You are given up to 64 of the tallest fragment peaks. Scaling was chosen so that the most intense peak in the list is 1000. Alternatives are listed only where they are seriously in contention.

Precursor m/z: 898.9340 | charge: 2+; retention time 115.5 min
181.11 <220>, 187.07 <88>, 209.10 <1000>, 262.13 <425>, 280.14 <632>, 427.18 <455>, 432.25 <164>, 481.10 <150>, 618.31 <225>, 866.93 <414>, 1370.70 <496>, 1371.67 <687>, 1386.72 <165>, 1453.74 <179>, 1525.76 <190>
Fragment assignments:
m/z 209.10: b2+
m/z 280.14: b3+
m/z 1370.70: y13+
m/z 427.18: b4+
m/z 262.13: b3-H2O+
m/z 866.93: precursor-CH4SO++
m/z 618.31: y6+
m/z 181.11: a2+
m/z 432.25: y4+
m/z 187.07: int(GE)
Peptide call: HAAM(ox)PAWGEVIGEEGVK (fairly high, 90%)
Monoisotopic mass: 1795.8563 Da; Intensity explained: 75%; Bond coverage: 5 of 16; Protein: Cbb3-type cytochrome c oxidase subunit (ccoP1, Q9I3G5); Observed mass: 1795.853 Da; Order not fixed by the main ion series: H1-A2, P5-I11, G12-E13, E14-K17

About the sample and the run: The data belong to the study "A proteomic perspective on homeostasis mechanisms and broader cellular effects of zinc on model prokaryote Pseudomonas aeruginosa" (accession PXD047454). Sample species: Pseudomonas aeruginosa PAO1. Experimental condition: material: cells; medium: M9 minimal medium; time: 16 h (mid-log phase). The peptides result from digestion with trypsin. Instrument: Q Exactive.